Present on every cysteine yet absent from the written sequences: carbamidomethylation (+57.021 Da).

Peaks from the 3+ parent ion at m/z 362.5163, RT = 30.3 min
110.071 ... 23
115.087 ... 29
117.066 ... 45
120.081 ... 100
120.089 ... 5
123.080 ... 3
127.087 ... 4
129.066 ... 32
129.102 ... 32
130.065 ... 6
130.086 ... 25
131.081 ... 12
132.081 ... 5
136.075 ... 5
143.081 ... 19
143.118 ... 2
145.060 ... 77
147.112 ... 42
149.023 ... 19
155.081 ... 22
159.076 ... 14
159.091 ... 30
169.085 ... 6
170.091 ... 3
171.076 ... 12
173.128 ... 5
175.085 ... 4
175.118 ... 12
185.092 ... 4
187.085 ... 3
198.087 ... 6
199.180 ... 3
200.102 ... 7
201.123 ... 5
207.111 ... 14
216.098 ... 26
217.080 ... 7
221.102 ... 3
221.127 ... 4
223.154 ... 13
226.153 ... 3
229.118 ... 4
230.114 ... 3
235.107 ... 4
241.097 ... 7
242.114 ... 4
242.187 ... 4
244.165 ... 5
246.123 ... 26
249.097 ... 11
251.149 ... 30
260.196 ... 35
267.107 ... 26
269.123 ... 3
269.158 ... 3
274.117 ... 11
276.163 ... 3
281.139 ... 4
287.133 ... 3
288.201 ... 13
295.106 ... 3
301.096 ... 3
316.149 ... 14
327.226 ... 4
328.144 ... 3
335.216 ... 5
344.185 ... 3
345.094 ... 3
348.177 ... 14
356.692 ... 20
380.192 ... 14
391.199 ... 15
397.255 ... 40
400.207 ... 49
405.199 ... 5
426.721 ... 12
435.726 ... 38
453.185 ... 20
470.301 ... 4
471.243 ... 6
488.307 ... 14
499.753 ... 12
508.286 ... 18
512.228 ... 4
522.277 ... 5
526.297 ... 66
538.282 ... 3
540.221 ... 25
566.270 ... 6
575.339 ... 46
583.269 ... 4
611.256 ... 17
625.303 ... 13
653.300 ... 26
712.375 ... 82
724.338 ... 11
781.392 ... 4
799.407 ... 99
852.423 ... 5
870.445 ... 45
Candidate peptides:
- SGAASWEHIK (confidence 0.99)
Modified residues: none; Chemical formula: C48H72N14O15; Calculated monoisotopic mass: 1084.5302 Da; Mass error: -2.8 ppm; Protein: tRNA-dihydrouridine(16/17) synthase [NAD(P)(+)]-like (DUS1L, Q6P1R4); Observed mass: 1084.527 Da; Residues whose order the peaks leave open: none
Peak assignments: immonium H = 110.071; int AA-CO = 115.087; a2 = 117.066; int GA = 129.066; y1-H2O = 129.102; y1-NH3 = 130.086; int AS-CO = 131.081; int AA = 143.081; b2 = 145.060; y1 = 147.112; int AS = 159.076; immonium W = 159.091; b3-H2O = 198.087; int GAA = 200.102; b3 = 216.098; int HI-CO = 223.154; int AAS = 230.114; y2-H2O = 242.187; int SW-CO = 246.123; int EH-H2O = 249.097; int HI = 251.149; y2 = 260.196; int EH = 267.107; b4-H2O = 269.123; int SW = 274.117; b4 = 287.133; y5-NH3++ = 348.177; y5++ = 356.692; int EHI = 380.192; y6-H2O++ = 391.199; y3 = 397.255; y6++ = 400.207; y7-H2O++ = 426.721; y7++ = 435.726; int WEH = 453.185; y8++ = 471.243; y9++ = 499.753; y4-H2O = 508.286; y4 = 526.297; int SWEH = 540.221; int WEHI = 566.270; y5 = 712.375; y6-H2O = 781.392; y6 = 799.407; y7 = 870.445

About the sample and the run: The origin of the sample is Homo sapiens. Fragmentation used: HCD.